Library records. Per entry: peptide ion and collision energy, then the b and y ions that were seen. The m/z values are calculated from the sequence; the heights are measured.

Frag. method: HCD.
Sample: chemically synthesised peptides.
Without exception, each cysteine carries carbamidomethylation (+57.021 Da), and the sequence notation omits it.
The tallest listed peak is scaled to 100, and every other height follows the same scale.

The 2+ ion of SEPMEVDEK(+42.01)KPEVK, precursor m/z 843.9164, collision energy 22
735.879; 100.00% = y12²⁺
472.277; 17.00% = y4
1014.547; 10.00% = y8
1113.615; 8.00% = y9
246.181; 6.00% = y2
899.520; 5.00% = y7
1215.556; 5.00% = b10
673.286; 4.00% = b6
1242.658; 4.00% = y10
574.218; 3.00% = b5
600.372; 3.00% = y5
147.113; 2.00% = y1
217.082; 2.00% = b2
770.477; 2.00% = y6
788.313; 2.00% = b7
1087.461; 2.00% = b9
1470.751; 2.00% = y12
1540.720; 2.00% = b13
770.864; 1.00% = b13²⁺
1441.651; 1.00% = b12

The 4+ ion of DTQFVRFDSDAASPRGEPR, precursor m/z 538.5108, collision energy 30
602.968; 100.00% = y16³⁺
645.654; 81.01% = y17³⁺
272.172; 49.00% = y2
553.945; 37.99% = y15³⁺
217.082; 21.00% = b2
470.752; 20.00% = y9²⁺
520.922; 18.01% = y14³⁺
571.781; 17.00% = y11²⁺
702.829; 10.00% = y13²⁺
629.295; 6.00% = y12²⁺
345.140; 5.00% = b3
528.265; 5.00% = y10²⁺
679.336; 4.00% = y18³⁺
175.119; 3.00% = y1
435.233; 3.00% = y8²⁺

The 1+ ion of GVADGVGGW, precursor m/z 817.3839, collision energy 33
400.183; 100.00% = b5
205.097; 98.00% = y1
319.140; 87.01% = y3
343.161; 74.02% = b4
157.097; 66.99% = b2
262.119; 58.98% = y2
228.134; 27.00% = b3
418.208; 27.00% = y4
499.251; 26.00% = b6
475.230; 20.00% = y5
556.273; 14.00% = b7
661.294; 14.00% = y7
590.257; 11.00% = y6
613.294; 7.00% = b8

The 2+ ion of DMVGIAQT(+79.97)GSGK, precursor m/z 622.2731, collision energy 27
898.403; 100.00% = y9
247.075; 73.00% = b2
728.297; 64.99% = y7
403.165; 27.00% = b4
997.471; 25.00% = y10
499.239; 23.00% = y10²⁺
346.143; 16.00% = b3
841.382; 13.00% = y8
147.113; 11.00% = y1
657.260; 8.00% = y6
348.188; 7.00% = y4
516.249; 5.00% = b5
587.286; 5.00% = b6
421.194; 4.00% = y8²⁺
449.705; 3.00% = y9²⁺
204.134; 2.00% = y2

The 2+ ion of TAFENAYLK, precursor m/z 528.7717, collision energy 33
173.092; 100.00% = b2
884.451; 83.01% = y7
737.383; 50.98% = y6
608.340; 46.00% = y5
423.260; 31.01% = y3
147.113; 28.00% = y1
260.197; 28.00% = y2
494.297; 16.00% = y4
442.729; 13.00% = y7²⁺
955.488; 12.00% = y8
320.160; 7.00% = b3
634.283; 1.00% = b6

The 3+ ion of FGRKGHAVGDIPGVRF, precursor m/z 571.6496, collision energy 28
575.330; 100.00% = y5
569.809; 81.01% = b11²⁺
427.243; 68.99% = b8²⁺
513.267; 68.02% = b10²⁺
377.709; 54.00% = b7²⁺
860.462; 42.99% = y8
688.414; 23.00% = y6
288.169; 20.00% = y5²⁺
959.531; 18.99% = y9
342.190; 17.00% = b6²⁺
455.754; 12.00% = b9²⁺
683.374; 10.00% = b6
166.086; 8.00% = y1
803.441; 8.00% = y7
1030.568; 6.00% = y10
478.277; 5.00% = y4
1025.528; 5.00% = b10
754.411; 4.00% = b7
646.847; 3.00% = b13²⁺
1138.612; 3.00% = b11
546.315; 2.00% = b5
676.875; 2.00% = y13²⁺
696.381; 2.00% = b14²⁺
618.336; 1.00% = b12²⁺

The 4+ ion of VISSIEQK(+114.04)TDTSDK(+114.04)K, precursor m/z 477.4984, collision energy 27
213.160; 100.00% = b2
591.310; 98.00% = y4
760.881; 89.01% = y11²⁺
704.339; 87.01% = y10²⁺
692.357; 83.01% = y5
389.251; 81.98% = y2
575.789; 66.99% = y8²⁺
504.278; 60.99% = y3
807.384; 58.01% = y6
908.432; 52.98% = y7
639.818; 43.99% = y9²⁺
804.397; 43.99% = y12²⁺
847.913; 42.99% = y13²⁺
147.113; 37.01% = y1
658.838; 26.00% = b11²⁺
507.590; 18.99% = y11³⁺
454.720; 17.00% = y7²⁺
565.611; 17.00% = y13³⁺
387.224; 16.00% = b4
346.682; 13.00% = y5²⁺
1150.570; 13.00% = y8
300.192; 9.00% = b3
296.158; 7.00% = y4²⁺
195.129; 5.00% = y2²⁺

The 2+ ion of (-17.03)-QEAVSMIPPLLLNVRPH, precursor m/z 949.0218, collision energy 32
1155.700; 100.00% = y10
578.353; 56.98% = y10²⁺
411.187; 41.99% = b4
498.219; 32.01% = b5
312.119; 10.00% = b3
1058.647; 8.00% = y9
529.827; 5.00% = y9²⁺
1268.784; 5.00% = y11
622.342; 4.00% = y5
735.426; 4.00% = y6
848.510; 4.00% = y7
253.130; 3.00% = y2
409.231; 3.00% = y3
629.260; 3.00% = b6
1486.856; 3.00% = y13
508.299; 2.00% = y4
1399.824; 2.00% = y12
742.344; 1.00% = b7
961.594; 1.00% = y8

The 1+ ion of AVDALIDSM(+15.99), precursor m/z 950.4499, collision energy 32
357.177; 100.00% = b4
470.261; 64.01% = b5
286.140; 60.01% = b3
253.085; 32.01% = y2
166.053; 22.00% = y1
368.112; 18.01% = y3
481.196; 17.00% = y4
171.113; 12.00% = b2
583.345; 8.00% = b6

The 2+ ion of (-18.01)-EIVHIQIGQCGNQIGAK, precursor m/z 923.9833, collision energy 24
1032.489; 100.00% = y10
461.251; 98.00% = b4
815.477; 89.99% = b7
762.391; 87.99% = y14²⁺
574.335; 81.01% = b5
702.393; 71.00% = b6
275.171; 70.02% = y3
1273.632; 68.02% = y12
1145.573; 37.99% = y11
847.409; 28.00% = y8
1386.716; 28.00% = y13
1572.795; 26.00% = b14
811.925; 22.00% = y15²⁺
1000.557; 22.00% = b9
147.113; 20.00% = y1
730.359; 18.01% = b13²⁺
388.255; 17.00% = y4
1459.711; 14.00% = b13
218.150; 13.00% = y2
872.499; 13.00% = b8
1160.588; 12.00% = b10
1217.609; 11.00% = b11
786.901; 10.00% = b14²⁺
687.378; 9.00% = y7
1331.652; 8.00% = b12

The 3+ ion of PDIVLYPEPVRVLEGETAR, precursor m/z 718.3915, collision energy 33
726.894; 100.00% = y13²⁺
213.087; 87.99% = b2
864.968; 81.98% = y15²⁺
808.426; 75.98% = y14²⁺
326.171; 73.00% = b3
914.502; 43.99% = y16²⁺
425.239; 26.00% = b4
613.846; 25.00% = y11²⁺
971.044; 18.99% = y17²⁺
1028.557; 15.00% = y18²⁺
175.119; 11.00% = y1
538.324; 11.00% = b5
533.268; 10.00% = y5
347.204; 7.00% = y3
701.387; 4.00% = b6
874.463; 4.00% = y8
662.310; 3.00% = y6
678.367; 3.00% = y12²⁺
775.394; 3.00% = y7
246.156; 1.00% = y2
515.786; 1.00% = y9²⁺

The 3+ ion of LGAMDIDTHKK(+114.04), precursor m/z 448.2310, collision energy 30
615.301; 100.00% = y10²⁺
586.790; 64.99% = y9²⁺
742.384; 62.01% = y5
551.271; 58.98% = y8²⁺
389.251; 47.00% = y2
970.495; 43.99% = y7
171.113; 42.99% = b2
485.751; 35.01% = y7²⁺
855.468; 26.00% = y6
261.156; 23.00% = y1
428.238; 20.00% = y6²⁺
526.310; 18.01% = y3
242.150; 14.00% = b3
314.182; 13.00% = y4²⁺
488.217; 8.00% = b5
1101.536; 7.00% = y8
371.696; 6.00% = y5²⁺

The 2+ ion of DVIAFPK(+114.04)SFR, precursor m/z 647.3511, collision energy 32
748.410; 100.00% = y5
966.516; 77.98% = y7
895.478; 54.00% = y6
215.103; 36.01% = b2
328.187; 34.01% = b3
374.709; 28.00% = y5²⁺
1079.600; 23.00% = y8
399.224; 18.99% = b4
448.243; 18.99% = y6²⁺
651.357; 4.00% = y4
175.119; 3.00% = y1
409.219; 3.00% = y3
322.187; 2.00% = y2
540.303; 1.00% = y8²⁺
546.292; 1.00% = b5